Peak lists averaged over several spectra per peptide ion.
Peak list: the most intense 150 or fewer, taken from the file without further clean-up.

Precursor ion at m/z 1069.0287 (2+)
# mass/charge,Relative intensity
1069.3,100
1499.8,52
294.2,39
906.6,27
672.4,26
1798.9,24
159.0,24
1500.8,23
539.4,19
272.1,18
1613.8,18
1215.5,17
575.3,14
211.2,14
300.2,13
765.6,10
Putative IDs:
1. APAVWLNVQHDSFYSQFK | 0.90
PTMs: none
Bond coverage: 5 of 17
Fragment ions:
1499.8 y(12)
294.2 y(2)
906.6 y(7)
672.4 y(5)
1798.9 y(14)
159.0 imm. W
1500.8 y(12) 13C

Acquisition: Source organism: Zea mays. Fragmentation: HCD. Fragment masses are of low resolution, good to about 0.5 m/z.